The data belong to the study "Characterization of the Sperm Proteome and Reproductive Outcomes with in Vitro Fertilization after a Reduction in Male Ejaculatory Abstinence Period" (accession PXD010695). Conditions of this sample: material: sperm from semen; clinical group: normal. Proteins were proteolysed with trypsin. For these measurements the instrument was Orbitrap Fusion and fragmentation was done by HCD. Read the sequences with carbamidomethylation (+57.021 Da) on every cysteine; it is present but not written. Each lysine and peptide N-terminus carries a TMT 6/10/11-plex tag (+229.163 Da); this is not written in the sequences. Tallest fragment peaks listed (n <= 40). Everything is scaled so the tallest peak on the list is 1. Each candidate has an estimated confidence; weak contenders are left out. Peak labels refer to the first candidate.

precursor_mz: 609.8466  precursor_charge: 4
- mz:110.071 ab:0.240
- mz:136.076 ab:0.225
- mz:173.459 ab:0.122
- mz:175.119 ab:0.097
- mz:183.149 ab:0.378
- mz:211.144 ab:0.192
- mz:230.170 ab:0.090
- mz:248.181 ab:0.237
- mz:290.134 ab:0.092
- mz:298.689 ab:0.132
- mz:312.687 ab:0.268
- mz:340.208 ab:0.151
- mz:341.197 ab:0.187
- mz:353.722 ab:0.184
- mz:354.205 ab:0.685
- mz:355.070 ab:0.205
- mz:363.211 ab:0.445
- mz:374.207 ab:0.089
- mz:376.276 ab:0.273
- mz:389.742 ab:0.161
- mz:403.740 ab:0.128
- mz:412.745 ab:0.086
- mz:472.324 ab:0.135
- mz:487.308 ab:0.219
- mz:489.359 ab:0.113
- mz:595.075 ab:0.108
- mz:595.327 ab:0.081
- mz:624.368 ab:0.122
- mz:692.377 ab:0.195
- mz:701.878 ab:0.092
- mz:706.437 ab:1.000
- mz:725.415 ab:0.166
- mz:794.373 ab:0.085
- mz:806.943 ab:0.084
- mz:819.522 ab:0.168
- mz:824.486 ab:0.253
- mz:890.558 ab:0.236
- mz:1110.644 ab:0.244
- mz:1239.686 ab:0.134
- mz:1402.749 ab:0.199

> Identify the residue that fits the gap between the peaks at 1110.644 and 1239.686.
Between the peaks lies a gap of 129.042, matching glutamate (E), for which the residue mass is 129.043.

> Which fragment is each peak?
175.119 → y1 +R
472.324 → y4 +AIL
706.437 → y6 +PH
353.722 → y6++
819.522 → y7 +L
890.558 → y8 +A
1110.644 → y10 +GY
1239.686 → y11 +E
1402.749 → y12 +Y
701.878 → y12++
806.943 → y14++ +PI
487.308 → b3 +GVT
624.368 → b4 +H
312.687 → b4++
725.415 → b5 +T
363.211 → b5++
824.486 → b6 +V
412.745 → b6++
692.377 → b11++
354.205 → b5-H2O++
403.740 → b6-H2O++
183.149 → internal PI-CO
211.144 → internal PI
374.207 → internal PIY
110.071 → immonium H
136.076 → immonium Y
230.170 → intact tag

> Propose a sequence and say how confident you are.
GVTHTVPIYEGYALPHAILR [0.99]